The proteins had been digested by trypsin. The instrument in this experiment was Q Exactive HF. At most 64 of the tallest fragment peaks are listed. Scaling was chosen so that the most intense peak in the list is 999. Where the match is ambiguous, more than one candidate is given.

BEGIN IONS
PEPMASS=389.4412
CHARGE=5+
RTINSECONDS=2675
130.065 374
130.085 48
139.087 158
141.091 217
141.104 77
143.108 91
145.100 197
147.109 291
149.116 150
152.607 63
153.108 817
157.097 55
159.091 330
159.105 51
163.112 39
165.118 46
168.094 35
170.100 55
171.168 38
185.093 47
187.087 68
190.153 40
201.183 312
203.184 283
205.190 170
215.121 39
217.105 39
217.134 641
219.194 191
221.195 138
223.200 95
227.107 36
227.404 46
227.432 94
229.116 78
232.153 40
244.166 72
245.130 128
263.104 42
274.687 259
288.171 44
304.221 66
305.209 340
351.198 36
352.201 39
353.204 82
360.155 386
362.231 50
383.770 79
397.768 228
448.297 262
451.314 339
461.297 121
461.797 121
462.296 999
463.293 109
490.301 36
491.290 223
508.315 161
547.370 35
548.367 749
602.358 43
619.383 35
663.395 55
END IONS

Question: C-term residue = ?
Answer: K, that is, lysine.

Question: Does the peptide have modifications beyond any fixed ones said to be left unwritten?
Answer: Yes, the peptide has an iTRAQ 8-plex tag on the N-terminus, an iTRAQ 8-plex tag on K2 and an iTRAQ 8-plex tag on K8.

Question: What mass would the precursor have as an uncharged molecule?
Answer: From (m/z − 1.00728) × 5 we get 1942.170 Da.

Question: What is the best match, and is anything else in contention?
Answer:
1. [iTRAQ8plex]-WK[iTRAQ8plex]IPFDPK[iTRAQ8plex] 0.95

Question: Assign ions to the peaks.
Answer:
159.091,imm(W)
274.687,y2^2+
305.209,cleaved tag
360.155,internal-PFD
451.314,y1
462.296,b2^2+
463.293,a1
491.290,b1
548.367,y2
663.395,y3

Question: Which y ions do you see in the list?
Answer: y1, y2 and y3.